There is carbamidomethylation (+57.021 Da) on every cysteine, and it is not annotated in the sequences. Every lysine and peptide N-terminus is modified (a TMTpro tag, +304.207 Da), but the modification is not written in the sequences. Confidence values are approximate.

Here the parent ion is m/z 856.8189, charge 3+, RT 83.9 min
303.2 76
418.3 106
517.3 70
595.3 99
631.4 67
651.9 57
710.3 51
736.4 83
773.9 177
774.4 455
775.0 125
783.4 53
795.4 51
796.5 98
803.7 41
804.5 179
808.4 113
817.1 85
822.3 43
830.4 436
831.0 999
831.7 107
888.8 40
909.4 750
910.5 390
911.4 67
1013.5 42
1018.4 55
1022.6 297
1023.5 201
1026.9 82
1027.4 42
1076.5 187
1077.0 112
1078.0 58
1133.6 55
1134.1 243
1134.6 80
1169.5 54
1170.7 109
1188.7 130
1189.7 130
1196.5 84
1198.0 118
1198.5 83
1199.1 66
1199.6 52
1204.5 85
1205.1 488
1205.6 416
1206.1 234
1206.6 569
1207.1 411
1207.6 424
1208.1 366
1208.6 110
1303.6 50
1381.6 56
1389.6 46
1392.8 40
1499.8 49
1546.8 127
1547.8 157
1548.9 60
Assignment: LVNYDIPFNPNKLEQR, high
Mods: only the fixed ones | Elemental formula: C105[13C]14H188N26[15N]4O32 | Mass error: -0.3 ppm | Cleavages seen: 10 of 15 | Protein: Helicase-like (KY5_6034, A0A291QHH6) | Location: 627-642
Peak annotations: 303.2 y2 | 1188.7 y7 | 595.3 y7²⁺ | 651.9 y8²⁺ | 1546.8 y10 | 774.4 y10²⁺ | 830.4 y11²⁺ | 1026.9 y14²⁺ | 1076.5 y15²⁺ | 418.3 b1 | 517.3 b2 | 631.4 b3 | 909.4 b5 | 1022.6 b6 | 796.5 b11²⁺ | 1134.1 b14²⁺ | 1198.0 b15²⁺ | 1170.7 y7-H2O | 910.5 b5 13C | 1023.5 b6 13C

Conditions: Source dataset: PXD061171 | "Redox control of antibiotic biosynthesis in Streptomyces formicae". The specimen is from Streptomyces formicae. Sample conditions: material: whole-cell biomass; medium: SFM agar; time: 5 days growth. The digesting enzyme was trypsin. Spectra from Orbitrap Eclipse, fragmentation method CID. Fragments were measured at unit resolution, so match them within 0.5 m/z.